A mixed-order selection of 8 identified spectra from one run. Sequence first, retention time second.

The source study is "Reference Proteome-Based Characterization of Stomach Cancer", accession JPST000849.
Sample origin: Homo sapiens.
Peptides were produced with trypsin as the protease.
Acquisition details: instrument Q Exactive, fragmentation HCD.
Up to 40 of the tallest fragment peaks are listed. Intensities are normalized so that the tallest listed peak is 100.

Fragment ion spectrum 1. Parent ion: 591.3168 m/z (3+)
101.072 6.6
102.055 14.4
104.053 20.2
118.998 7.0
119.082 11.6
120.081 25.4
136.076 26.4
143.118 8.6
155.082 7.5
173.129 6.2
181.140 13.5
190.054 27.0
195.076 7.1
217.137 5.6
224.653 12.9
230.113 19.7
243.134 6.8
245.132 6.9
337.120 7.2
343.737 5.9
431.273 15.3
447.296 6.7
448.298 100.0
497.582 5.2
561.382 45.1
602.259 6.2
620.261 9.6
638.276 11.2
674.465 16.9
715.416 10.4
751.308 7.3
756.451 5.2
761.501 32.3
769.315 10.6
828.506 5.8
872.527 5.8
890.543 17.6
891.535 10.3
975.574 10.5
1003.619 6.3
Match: TQYSSAMLESLLPGIR[Label:13C(6)]
Est. probability: 99%
Labelled peaks:
101.072 6.6 Imm-Q
102.055 14.4 Imm-E
104.053 20.2 Imm-M
118.998 7.0 unassigned
119.082 11.6 unassigned
120.081 25.4 unassigned
136.076 26.4 Imm-Y
143.118 8.6 unassigned
155.082 7.5 internal PG
173.129 6.2 unassigned
181.140 13.5 y1
190.054 27.0 unassigned
195.076 7.1 unassigned
217.137 5.6 internal ML-CO
224.653 12.9 y4 2+
230.113 19.7 b2
243.134 6.8 internal LE
245.132 6.9 internal ML
337.120 7.2 unassigned
343.737 5.9 unassigned
431.273 15.3 y4-NH3
447.296 6.7 unassigned
448.298 100.0 y4
497.582 5.2 unassigned
561.382 45.1 y5
602.259 6.2 unassigned
620.261 9.6 b6-H2O
638.276 11.2 b6
674.465 16.9 y6
715.416 10.4 unassigned
751.308 7.3 b7-H2O
756.451 5.2 unassigned
761.501 32.3 y7
769.315 10.6 b7
828.506 5.8 unassigned
872.527 5.8 y8-H2O
890.543 17.6 y8
891.535 10.3 unassigned
975.574 10.5 unassigned
1003.619 6.3 y9
tR = 98.3 min

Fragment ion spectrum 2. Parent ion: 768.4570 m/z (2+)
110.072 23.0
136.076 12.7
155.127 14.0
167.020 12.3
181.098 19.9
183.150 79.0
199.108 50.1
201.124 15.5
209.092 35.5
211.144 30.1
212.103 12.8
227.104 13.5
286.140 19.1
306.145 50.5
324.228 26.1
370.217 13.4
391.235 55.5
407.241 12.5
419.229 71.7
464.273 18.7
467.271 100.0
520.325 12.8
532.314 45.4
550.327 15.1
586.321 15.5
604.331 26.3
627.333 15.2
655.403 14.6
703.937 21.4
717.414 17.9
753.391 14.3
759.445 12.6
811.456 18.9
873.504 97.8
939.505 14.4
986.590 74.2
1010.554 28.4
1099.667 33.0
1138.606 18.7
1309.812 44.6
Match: EPPLLLGVLHPNTK[Label:13C(6)15N(2)]
Est. probability: 99%
Labelled peaks:
110.072 23.0 Imm-H
136.076 12.7 unassigned
155.127 14.0 y1
167.020 12.3 unassigned
181.098 19.9 unassigned
183.150 79.0 internal PL-CO
199.108 50.1 a2
201.124 15.5 unassigned
209.092 35.5 b2-H2O
211.144 30.1 internal PL
212.103 12.8 internal PN
227.104 13.5 b2
286.140 19.1 unassigned
306.145 50.5 b3-H2O
324.228 26.1 internal PLL
370.217 13.4 y3
391.235 55.5 unassigned
407.241 12.5 internal GVLH
419.229 71.7 b4-H2O
464.273 18.7 unassigned
467.271 100.0 y4
520.325 12.8 unassigned
532.314 45.4 b5-H2O
550.327 15.1 b5
586.321 15.5 y5-H2O
604.331 26.3 y5
627.333 15.2 unassigned
655.403 14.6 y12 2+
703.937 21.4 y13 2+
717.414 17.9 y6
753.391 14.3 unassigned
759.445 12.6 precursor-H2O 2+
811.456 18.9 unassigned
873.504 97.8 y8
939.505 14.4 unassigned
986.590 74.2 y9
1010.554 28.4 unassigned
1099.667 33.0 y10
1138.606 18.7 unassigned
1309.812 44.6 y12
tR = 88.3 min

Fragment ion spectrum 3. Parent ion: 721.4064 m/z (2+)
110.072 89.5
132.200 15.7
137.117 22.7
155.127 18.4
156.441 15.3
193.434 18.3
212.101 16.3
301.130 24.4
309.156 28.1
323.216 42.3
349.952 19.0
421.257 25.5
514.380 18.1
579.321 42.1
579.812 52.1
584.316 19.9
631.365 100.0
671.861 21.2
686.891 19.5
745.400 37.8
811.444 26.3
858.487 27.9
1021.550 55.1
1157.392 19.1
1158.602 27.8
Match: VAIHYINPPNPAK[Label:13C(6)15N(2)]
Est. probability: 99%
Labelled peaks:
110.072 89.5 Imm-H
132.200 15.7 unassigned
137.117 22.7 y1-H2O
155.127 18.4 y1
156.441 15.3 unassigned
193.434 18.3 unassigned
212.101 16.3 internal NP
301.130 24.4 internal HY
309.156 28.1 internal NPP
323.216 42.3 y3
349.952 19.0 unassigned
421.257 25.5 b4
514.380 18.1 unassigned
579.321 42.1 unassigned
579.812 52.1 y10 2+
584.316 19.9 b5
631.365 100.0 y6
671.861 21.2 y12 2+
686.891 19.5 unassigned
745.400 37.8 y7
811.444 26.3 b7
858.487 27.9 y8
1021.550 55.1 y9
1157.392 19.1 unassigned
1158.602 27.8 y10
tR = 51.7 min

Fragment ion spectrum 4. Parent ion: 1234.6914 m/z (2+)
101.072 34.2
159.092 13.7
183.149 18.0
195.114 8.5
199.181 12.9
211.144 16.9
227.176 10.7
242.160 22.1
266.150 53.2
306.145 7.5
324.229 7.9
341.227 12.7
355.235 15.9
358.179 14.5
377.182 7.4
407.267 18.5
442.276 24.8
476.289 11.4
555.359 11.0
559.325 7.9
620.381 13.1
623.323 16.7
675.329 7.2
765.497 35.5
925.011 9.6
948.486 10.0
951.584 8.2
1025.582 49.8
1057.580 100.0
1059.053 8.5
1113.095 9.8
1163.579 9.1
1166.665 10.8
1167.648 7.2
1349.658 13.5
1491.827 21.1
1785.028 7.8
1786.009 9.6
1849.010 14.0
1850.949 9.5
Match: LLQPPAPIM[Oxidation]PLDTNWPLLTVSK[Label:13C(6)15N(2)]
Est. probability: 99%
Labelled peaks:
101.072 34.2 Imm-Q
159.092 13.7 Imm-W
183.149 18.0 internal PI-CO
195.114 8.5 internal PP
199.181 12.9 a2
211.144 16.9 internal PI
227.176 10.7 b2
242.160 22.1 y2
266.150 53.2 internal PPA
306.145 7.5 unassigned
324.229 7.9 internal PLL
341.227 12.7 y3
355.235 15.9 b3
358.179 14.5 internal PIM[Oxidation]
377.182 7.4 unassigned
407.267 18.5 unassigned
442.276 24.8 y4
476.289 11.4 internal PPAPI
555.359 11.0 y5
559.325 7.9 unassigned
620.381 13.1 b6
623.323 16.7 internal PPAPIM[Oxidation]
675.329 7.2 unassigned
765.497 35.5 y7
925.011 9.6 y16 2+
948.486 10.0 unassigned
951.584 8.2 y8
1025.582 49.8 y19-CH4SO 2+
1057.580 100.0 y19 2+
1059.053 8.5 unassigned
1113.095 9.8 y20-NH3 2+
1163.579 9.1 unassigned
1166.665 10.8 y10
1167.648 7.2 unassigned
1349.658 13.5 unassigned
1491.827 21.1 y13
1785.028 7.8 unassigned
1786.009 9.6 unassigned
1849.010 14.0 y16
1850.949 9.5 unassigned
tR = 98.9 min

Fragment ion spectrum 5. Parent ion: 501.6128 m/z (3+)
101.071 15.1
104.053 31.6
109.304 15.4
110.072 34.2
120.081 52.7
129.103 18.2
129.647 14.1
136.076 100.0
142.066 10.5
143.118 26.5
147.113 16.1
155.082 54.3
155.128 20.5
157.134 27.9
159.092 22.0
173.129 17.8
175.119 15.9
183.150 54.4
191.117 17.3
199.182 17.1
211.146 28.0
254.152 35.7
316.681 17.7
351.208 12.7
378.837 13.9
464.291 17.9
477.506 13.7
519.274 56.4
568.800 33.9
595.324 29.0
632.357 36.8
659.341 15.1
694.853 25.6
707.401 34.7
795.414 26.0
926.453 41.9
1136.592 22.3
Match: IPGVPIMYISNHR[Label:13C(6)]
Est. probability: 99%
Labelled peaks:
101.071 15.1 unassigned
104.053 31.6 Imm-M
109.304 15.4 unassigned
110.072 34.2 Imm-H
120.081 52.7 unassigned
129.103 18.2 unassigned
129.647 14.1 unassigned
136.076 100.0 Imm-Y
142.066 10.5 unassigned
143.118 26.5 unassigned
147.113 16.1 unassigned
155.082 54.3 internal PG
155.128 20.5 unassigned
157.134 27.9 unassigned
159.092 22.0 unassigned
173.129 17.8 unassigned
175.119 15.9 unassigned
183.150 54.4 a2
191.117 17.3 unassigned
199.182 17.1 unassigned
211.146 28.0 b2
254.152 35.7 internal PGV
316.681 17.7 y5 2+
351.208 12.7 unassigned
378.837 13.9 unassigned
464.291 17.9 b5
477.506 13.7 unassigned
519.274 56.4 y4
568.800 33.9 y9 2+
595.324 29.0 internal PGVPIM
632.357 36.8 y5
659.341 15.1 unassigned
694.853 25.6 unassigned
707.401 34.7 unassigned
795.414 26.0 y6
926.453 41.9 y7
1136.592 22.3 y9
tR = 83.9 min

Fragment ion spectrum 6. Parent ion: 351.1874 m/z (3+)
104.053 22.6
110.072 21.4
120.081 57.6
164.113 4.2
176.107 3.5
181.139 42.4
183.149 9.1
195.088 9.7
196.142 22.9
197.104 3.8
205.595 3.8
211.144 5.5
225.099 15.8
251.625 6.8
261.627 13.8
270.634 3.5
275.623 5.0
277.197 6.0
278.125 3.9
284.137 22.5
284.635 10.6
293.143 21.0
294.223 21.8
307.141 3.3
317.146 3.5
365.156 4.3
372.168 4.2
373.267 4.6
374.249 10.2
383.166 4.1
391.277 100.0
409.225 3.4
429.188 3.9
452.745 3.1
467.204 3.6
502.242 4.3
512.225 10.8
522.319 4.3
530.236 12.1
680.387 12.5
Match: FSHGTMPLR[Label:13C(6)]
Est. probability: 99%
Labelled peaks:
104.053 22.6 Imm-M
110.072 21.4 Imm-H
120.081 57.6 Imm-F
164.113 4.2 y1-NH3
176.107 3.5 unassigned
181.139 42.4 y1
183.149 9.1 internal PL-CO
195.088 9.7 internal HG
196.142 22.9 y3 2+
197.104 3.8 internal SH-CO
205.595 3.8 unassigned
211.144 5.5 internal PL
225.099 15.8 internal SH
251.625 6.8 unassigned
261.627 13.8 unassigned
270.634 3.5 unassigned
275.623 5.0 unassigned
277.197 6.0 y2-NH3
278.125 3.9 unassigned
284.137 22.5 unassigned
284.635 10.6 unassigned
293.143 21.0 unassigned
294.223 21.8 y2
307.141 3.3 unassigned
317.146 3.5 unassigned
365.156 4.3 unassigned
372.168 4.2 b3
373.267 4.6 y3-H2O
374.249 10.2 y3-NH3
383.166 4.1 internal SHGT
391.277 100.0 y3
409.225 3.4 y7 2+
429.188 3.9 b4
452.745 3.1 y8 2+
467.204 3.6 unassigned
502.242 4.3 a5
512.225 10.8 b5-H2O
522.319 4.3 y4
530.236 12.1 b5
680.387 12.5 y6
tR = 31.4 min

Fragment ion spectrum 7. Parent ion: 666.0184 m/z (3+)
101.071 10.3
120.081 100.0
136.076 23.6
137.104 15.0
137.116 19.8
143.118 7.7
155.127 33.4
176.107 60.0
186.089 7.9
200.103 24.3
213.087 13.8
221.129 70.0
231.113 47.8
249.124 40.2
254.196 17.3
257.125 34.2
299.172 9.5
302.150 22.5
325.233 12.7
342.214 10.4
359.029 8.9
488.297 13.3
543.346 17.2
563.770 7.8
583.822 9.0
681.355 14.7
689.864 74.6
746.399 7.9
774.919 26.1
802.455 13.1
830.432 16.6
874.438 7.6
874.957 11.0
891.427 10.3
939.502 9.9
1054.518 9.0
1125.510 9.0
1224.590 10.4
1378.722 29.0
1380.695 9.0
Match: FTAQGLPDLNHSQVYAVK[Label:13C(6)15N(2)]
Est. probability: 99%
Labelled peaks:
101.071 10.3 Imm-Q
120.081 100.0 Imm-F
136.076 23.6 Imm-Y
137.104 15.0 unassigned
137.116 19.8 y1-H2O
143.118 7.7 unassigned
155.127 33.4 y1
176.107 60.0 unassigned
186.089 7.9 internal QG
200.103 24.3 internal AQ
213.087 13.8 internal PD
221.129 70.0 a2
231.113 47.8 b2-H2O
249.124 40.2 b2
254.196 17.3 y2
257.125 34.2 internal AQG
299.172 9.5 internal QGL
302.150 22.5 b3-H2O
325.233 12.7 y3
342.214 10.4 unassigned
359.029 8.9 unassigned
488.297 13.3 y4
543.346 17.2 unassigned
563.770 7.8 unassigned
583.822 9.0 y10 2+
681.355 14.7 y12-NH3 2+
689.864 74.6 y12 2+
746.399 7.9 y13 2+
774.919 26.1 y14 2+
802.455 13.1 y7
830.432 16.6 y15-NH3 2+
874.438 7.6 unassigned
874.957 11.0 unassigned
891.427 10.3 unassigned
939.502 9.9 unassigned
1054.518 9.0 unassigned
1125.510 9.0 unassigned
1224.590 10.4 unassigned
1378.722 29.0 y12
1380.695 9.0 unassigned
tR = 78.4 min

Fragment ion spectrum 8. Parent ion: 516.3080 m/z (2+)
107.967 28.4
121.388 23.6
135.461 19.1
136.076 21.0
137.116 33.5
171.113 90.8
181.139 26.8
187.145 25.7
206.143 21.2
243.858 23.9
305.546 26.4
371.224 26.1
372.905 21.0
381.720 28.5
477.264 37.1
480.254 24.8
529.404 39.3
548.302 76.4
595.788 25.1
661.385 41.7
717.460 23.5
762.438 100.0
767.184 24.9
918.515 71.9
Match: IGVTLAGHQK[Label:13C(6)15N(2)]
Est. probability: 99%
Labelled peaks:
107.967 28.4 unassigned
121.388 23.6 unassigned
135.461 19.1 unassigned
136.076 21.0 unassigned
137.116 33.5 y1-H2O
171.113 90.8 b2
181.139 26.8 unassigned
187.145 25.7 unassigned
206.143 21.2 unassigned
243.858 23.9 unassigned
305.546 26.4 unassigned
371.224 26.1 b4
372.905 21.0 unassigned
381.720 28.5 y7 2+
477.264 37.1 y4
480.254 24.8 unassigned
529.404 39.3 unassigned
548.302 76.4 y5
595.788 25.1 unassigned
661.385 41.7 y6
717.460 23.5 unassigned
762.438 100.0 y7
767.184 24.9 unassigned
918.515 71.9 y9
tR = 25.1 min